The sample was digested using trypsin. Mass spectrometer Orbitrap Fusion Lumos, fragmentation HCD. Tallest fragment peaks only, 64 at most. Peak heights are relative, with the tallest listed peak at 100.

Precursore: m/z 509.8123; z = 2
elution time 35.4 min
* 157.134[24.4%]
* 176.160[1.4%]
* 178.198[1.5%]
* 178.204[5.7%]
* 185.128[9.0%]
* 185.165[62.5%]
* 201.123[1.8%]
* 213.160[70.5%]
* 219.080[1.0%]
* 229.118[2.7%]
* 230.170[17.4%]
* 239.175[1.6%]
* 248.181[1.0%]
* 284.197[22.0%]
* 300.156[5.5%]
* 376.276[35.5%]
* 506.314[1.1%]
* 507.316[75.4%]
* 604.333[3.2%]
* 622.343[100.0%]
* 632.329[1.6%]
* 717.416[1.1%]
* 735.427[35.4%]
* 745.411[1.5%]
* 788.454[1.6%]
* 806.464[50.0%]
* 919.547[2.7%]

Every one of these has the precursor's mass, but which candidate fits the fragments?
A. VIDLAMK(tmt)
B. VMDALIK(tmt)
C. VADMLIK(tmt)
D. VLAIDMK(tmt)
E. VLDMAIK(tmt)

Choice D (VLAIDMK(tmt)).

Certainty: 99%
Ions assigned: 157.134 LA-CO internal, 185.128 LA internal, 185.165 a2, 201.123 ID-CO internal, 213.160 b2, 229.118 ID internal, 230.170 cleaved tag, 284.197 b3, 300.156 AID internal, 376.276 y1, 507.316 y2, 604.333 y3-H2O, 622.343 y3, 717.416 y4-H2O, 735.427 y4, 788.454 y5-H2O, 806.464 y5, 919.547 y6